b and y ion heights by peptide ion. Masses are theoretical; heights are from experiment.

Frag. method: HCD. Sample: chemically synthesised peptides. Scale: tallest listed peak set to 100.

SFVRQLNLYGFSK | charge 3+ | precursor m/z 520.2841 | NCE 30
peak(147.113, 37.18) <y1>
peak(234.145, 24.39) <y2>
peak(235.108, 25.17) <b2>
peak(309.672, 5.15) <b5²⁺>
peak(334.176, 4.08) <b3>
peak(381.213, 6.19) <y3>
peak(414.716, 4.33) <y7²⁺>
peak(438.235, 56.10) <y4>
peak(479.777, 7.34) <b8²⁺>
peak(490.277, 4.92) <b4>
peak(601.298, 57.76) <y5>
peak(613.338, 22.13) <y10²⁺>
peak(618.336, 18.44) <b5>
peak(662.872, 100.00) <y11²⁺>
peak(714.382, 33.69) <y6>
peak(731.420, 13.95) <b6>
peak(736.406, 15.83) <y12²⁺>
peak(828.425, 21.98) <y7>
peak(845.463, 35.77) <b7>
peak(941.509, 5.69) <y8>
peak(958.547, 11.20) <b8>

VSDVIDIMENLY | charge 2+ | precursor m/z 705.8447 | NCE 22
peak(182.081, 86.96) <y1>
peak(187.108, 8.38) <b2>
peak(295.165, 31.45) <y2>
peak(302.135, 20.26) <b3>
peak(401.203, 46.19) <b4>
peak(409.208, 15.78) <y3>
peak(514.287, 38.38) <b5>
peak(538.251, 25.29) <y4>
peak(629.314, 71.68) <b6>
peak(669.291, 100.00) <y5>
peak(742.398, 82.13) <b7>
peak(782.375, 12.57) <y6>
peak(873.439, 25.61) <b8>
peak(897.402, 11.99) <y7>
peak(1002.481, 24.52) <b9>
peak(1010.486, 12.22) <y8>
peak(1116.524, 80.27) <b10>
peak(1229.608, 45.24) <b11>

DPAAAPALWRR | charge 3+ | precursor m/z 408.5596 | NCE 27
peak(175.119, 5.66) <y1>
peak(213.087, 11.70) <b2>
peak(259.153, 0.30) <y3²⁺>
peak(284.124, 8.74) <b3>
peak(315.695, 0.62) <y4²⁺>
peak(331.220, 0.45) <y2>
peak(351.214, 0.69) <y5²⁺>
peak(355.161, 2.23) <b4>
peak(399.740, 41.58) <y6²⁺>
peak(426.198, 0.76) <b5>
peak(435.259, 28.78) <y7²⁺>
peak(470.777, 67.38) <y8²⁺>
peak(506.296, 100.00) <y9²⁺>
peak(517.299, 1.17) <y3>
peak(525.280, 0.24) <b10²⁺>
peak(554.822, 3.67) <y10²⁺>
peak(594.288, 0.12) <b7>
peak(630.383, 0.52) <y4>
peak(701.421, 0.56) <y5>
peak(798.473, 1.20) <y6>
peak(869.510, 0.17) <y7>

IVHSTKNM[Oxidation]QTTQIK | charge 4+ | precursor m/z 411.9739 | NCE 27
peak(147.113, 20.29) <y1>
peak(175.613, 11.80) <b3²⁺>
peak(260.197, 25.88) <y2>
peak(464.239, 16.31) <b8²⁺>
peak(478.245, 43.38) <y12³⁺>
peak(489.303, 47.58) <y4>
peak(500.261, 28.00) <b13³⁺>
peak(511.268, 100.00) <y13³⁺>
peak(528.269, 15.45) <b9²⁺>
peak(648.335, 61.04) <y11²⁺>

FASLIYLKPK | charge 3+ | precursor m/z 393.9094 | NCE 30
peak(147.113, 10.66) <y1>
peak(219.113, 24.68) <b2>
peak(244.166, 56.10) <y2>
peak(306.145, 17.90) <b3>
peak(324.708, 10.66) <y5²⁺>
peak(372.261, 27.15) <y3>
peak(381.250, 15.97) <y6²⁺>
peak(419.229, 9.39) <b4>
peak(437.792, 8.56) <y7²⁺>
peak(481.308, 20.20) <y8²⁺>
peak(485.345, 40.97) <y4>
peak(516.826, 18.75) <y9²⁺>
peak(532.313, 3.20) <b5>
peak(648.408, 100.00) <y5>
peak(761.492, 51.61) <y6>
peak(874.576, 3.79) <y7>

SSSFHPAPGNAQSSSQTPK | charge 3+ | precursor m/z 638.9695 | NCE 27
peak(147.113, 1.82) <y1>
peak(175.071, 7.79) <b2>
peak(244.166, 17.64) <y2>
peak(345.213, 7.82) <y3>
peak(367.688, 2.93) <y7²⁺>
peak(406.190, 1.15) <b8²⁺>
peak(431.717, 9.25) <y8²⁺>
peak(467.235, 4.70) <y9²⁺>
peak(473.272, 3.40) <y4>
peak(491.723, 27.76) <b10²⁺>
peak(527.241, 52.93) <b11²⁺>
peak(546.231, 16.14) <b5>
peak(560.304, 16.59) <y5>
peak(591.270, 12.84) <b12²⁺>
peak(601.294, 12.34) <y12²⁺>
peak(634.786, 10.82) <b13²⁺>
peak(643.283, 2.17) <b6>
peak(647.336, 37.04) <y6>
peak(678.302, 1.67) <b14²⁺>
peak(685.339, 2.63) <y14²⁺>
peak(714.321, 28.05) <b7>
peak(734.368, 100.00) <y7>
peak(753.868, 1.17) <y15²⁺>
peak(811.373, 1.02) <b8>
peak(827.403, 2.63) <y16²⁺>
peak(836.372, 2.37) <b17²⁺>
peak(862.427, 36.74) <y8>
peak(868.395, 11.88) <b9>
peak(870.919, 5.55) <y17²⁺>
peak(933.464, 4.19) <y9>
peak(982.438, 29.10) <b10>
peak(1053.475, 20.96) <b11>
peak(1181.533, 3.00) <b12>

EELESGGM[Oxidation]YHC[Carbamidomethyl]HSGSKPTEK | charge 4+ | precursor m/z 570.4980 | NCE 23
peak(147.113, 0.26) <y1>
peak(237.632, 0.30) <y4²⁺>
peak(259.092, 8.01) <b2>
peak(372.177, 1.11) <b3>
peak(417.222, 0.66) <y8²⁺>
peak(477.554, 0.45) <y12³⁺>
peak(501.219, 0.74) <b4>
peak(545.573, 3.74) <y14³⁺>
peak(564.580, 37.84) <y15³⁺>
peak(565.767, 0.86) <y10²⁺>
peak(588.251, 2.22) <b5>
peak(593.591, 100.00) <y16³⁺>
peak(634.296, 0.64) <y11²⁺>
peak(636.605, 48.73) <y17³⁺>
peak(674.300, 27.98) <y18³⁺>
peak(717.314, 1.67) <y19³⁺>
peak(833.436, 0.50) <y8>
peak(846.367, 0.72) <y15²⁺>
peak(889.883, 1.68) <y16²⁺>
peak(954.404, 0.31) <y17²⁺>

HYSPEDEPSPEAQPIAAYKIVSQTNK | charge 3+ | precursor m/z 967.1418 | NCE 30
peak(261.156, 17.86) <y2>
peak(301.130, 91.70) <b2>
peak(362.203, 7.09) <y3>
peak(388.162, 47.22) <b3>
peak(490.262, 4.46) <y4>
peak(540.806, 3.89) <y9²⁺>
peak(577.294, 53.47) <y5>
peak(611.843, 17.30) <y11²⁺>
peak(614.257, 15.59) <b5>
peak(634.757, 12.33) <b11²⁺>
peak(670.276, 13.13) <b12²⁺>
peak(676.362, 33.33) <y6>
peak(716.912, 62.79) <y13²⁺>
peak(729.284, 31.91) <b6>
peak(734.305, 5.75) <b13²⁺>
peak(782.831, 7.65) <b14²⁺>
peak(789.446, 38.94) <y7>
peak(816.459, 6.10) <y15²⁺>
peak(858.326, 79.30) <b7>
peak(874.892, 5.33) <b16²⁺>
peak(917.541, 31.74) <y8>
peak(929.507, 26.39) <y17²⁺>
peak(1021.549, 36.94) <y19²⁺>
peak(1042.411, 91.80) <b9>
peak(1080.605, 30.42) <y9>
peak(1151.642, 34.23) <y10>
peak(1222.679, 37.77) <y11>
peak(1256.632, 28.66) <y23²⁺>
peak(1268.507, 17.43) <b11>
peak(1300.148, 24.69) <y24²⁺>
peak(1335.763, 7.54) <y12>
peak(1339.544, 33.20) <b12>
peak(1432.816, 100.00) <y13>
peak(1467.602, 54.30) <b13>
peak(1560.874, 4.20) <y14>

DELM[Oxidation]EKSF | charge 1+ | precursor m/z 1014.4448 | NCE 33
peak(245.077, 73.05) <b2>
peak(253.118, 5.48) <y2>
peak(358.161, 100.00) <b3>
peak(381.213, 55.32) <y3>
peak(505.196, 47.58) <b4>
peak(510.256, 22.89) <y4>
peak(634.239, 16.11) <b5>
peak(657.291, 15.59) <y5>
peak(762.334, 4.48) <b6>
peak(770.375, 11.12) <y6>
peak(849.366, 16.22) <b7>
peak(899.418, 2.86) <y7>